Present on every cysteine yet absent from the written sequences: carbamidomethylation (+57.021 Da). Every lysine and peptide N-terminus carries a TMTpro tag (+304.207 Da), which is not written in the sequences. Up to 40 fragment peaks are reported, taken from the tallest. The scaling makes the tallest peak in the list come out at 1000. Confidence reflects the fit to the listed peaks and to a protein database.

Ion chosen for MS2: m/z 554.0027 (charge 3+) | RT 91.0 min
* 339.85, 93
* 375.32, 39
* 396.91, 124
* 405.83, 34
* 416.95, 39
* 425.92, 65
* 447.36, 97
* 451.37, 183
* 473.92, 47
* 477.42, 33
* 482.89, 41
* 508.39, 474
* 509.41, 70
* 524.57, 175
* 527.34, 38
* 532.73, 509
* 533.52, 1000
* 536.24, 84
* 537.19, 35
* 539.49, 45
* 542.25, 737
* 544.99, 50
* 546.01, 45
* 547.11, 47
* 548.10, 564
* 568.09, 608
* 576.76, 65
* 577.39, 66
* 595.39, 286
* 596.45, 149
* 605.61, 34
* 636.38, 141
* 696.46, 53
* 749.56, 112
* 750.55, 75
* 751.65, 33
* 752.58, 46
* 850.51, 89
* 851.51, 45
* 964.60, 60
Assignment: LAFLTNTSGK
Confidence in the match: very strong, 99%
Other possibilities: none
PTMs: only the fixed ones
Molecular formula: C63[13C]14H128N14[15N]4O21
Calculated monoisotopic mass: 1658.9853 Da
Precursor mass error: +0.6 ppm
Explained intensity: 68%
Backbone bonds with an ion: 7 of 9
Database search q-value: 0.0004
Measured neutral mass: 1658.986 Da
Peak labels: b7²⁺ 533.52 | b8-H2O²⁺ 568.09 | parent-H2O³⁺ 548.10 | y2 508.39 | y3 595.39 | y1 451.37 | b7-H2O²⁺ 524.57 | y3+i 596.45 | b3 636.38 | y5-H2O²⁺ 396.91 | b4 749.56 | y6-H2O²⁺ 447.36 | b5 850.51 | y2+i 509.41 | b5²⁺ 425.92 | b6 964.60 | y4 696.46 | b6-H2O²⁺ 473.92 | b5+i 851.51 | b6²⁺ 482.89 | y5²⁺ 405.83 | b9²⁺ 605.61

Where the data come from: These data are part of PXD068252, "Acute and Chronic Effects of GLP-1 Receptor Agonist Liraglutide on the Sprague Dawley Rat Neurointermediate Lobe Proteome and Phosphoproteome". The analysed material came from Rattus norvegicus. The sample: material: neurointermediate lobe of pituitary; strain: Sprague Dawley; fraction: 10. Protease used: trypsin. Recorded with CID fragmentation (instrument: Orbitrap Fusion Lumos). Fragment m/z values are accurate only to about 0.5.